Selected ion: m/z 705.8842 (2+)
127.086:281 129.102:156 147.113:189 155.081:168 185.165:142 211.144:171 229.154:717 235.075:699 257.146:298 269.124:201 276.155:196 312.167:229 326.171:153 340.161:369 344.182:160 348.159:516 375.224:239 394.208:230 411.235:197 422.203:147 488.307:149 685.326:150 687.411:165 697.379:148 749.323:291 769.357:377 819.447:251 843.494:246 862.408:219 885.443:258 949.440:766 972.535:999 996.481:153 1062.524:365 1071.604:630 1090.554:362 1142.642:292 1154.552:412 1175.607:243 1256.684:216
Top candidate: GPNAVENLQIVEK, near certain
Modifications: none
Formula: C61H103N17O21
Calculated monoisotopic mass: 1409.7514 Da
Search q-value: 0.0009
Precursor neutral mass: 1409.754 Da
Termini: one end was not made by the enzyme
Assignments:
127.086,a2
129.102,y1-18
147.113,y1
155.081,b2
269.124,b3
276.155,y2
312.167,a4
340.161,b4
375.224,y3
422.203,b5-17
488.307,y4
843.494,y7
972.535,y8
1071.604,y9
1142.642,y10
1256.684,y11

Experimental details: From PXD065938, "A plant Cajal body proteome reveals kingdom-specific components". Organism: Nicotiana benthamiana. Digestion was done with trypsin. Processing: isotope clusters collapsed and converted to charge 1; other peaks left as measured.